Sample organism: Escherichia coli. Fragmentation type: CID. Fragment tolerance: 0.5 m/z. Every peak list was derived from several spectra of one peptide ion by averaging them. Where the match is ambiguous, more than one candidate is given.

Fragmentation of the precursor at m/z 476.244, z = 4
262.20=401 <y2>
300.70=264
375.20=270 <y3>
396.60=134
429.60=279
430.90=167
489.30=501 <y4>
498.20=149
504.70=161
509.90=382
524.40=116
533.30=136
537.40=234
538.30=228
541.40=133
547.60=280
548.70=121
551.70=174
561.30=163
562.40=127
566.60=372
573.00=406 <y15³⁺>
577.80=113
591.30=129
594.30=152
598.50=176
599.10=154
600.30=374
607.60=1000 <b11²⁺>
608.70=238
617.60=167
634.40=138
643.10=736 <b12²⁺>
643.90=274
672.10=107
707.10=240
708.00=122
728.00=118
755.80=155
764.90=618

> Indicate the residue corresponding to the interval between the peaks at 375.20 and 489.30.
Gap 114.10: asparagine (N), residue mass 114.04.

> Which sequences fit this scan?
* SVM[Oxidation]IDASHLPFAQNISR [very strong]

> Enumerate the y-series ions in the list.
y2, y3, y4 and y15.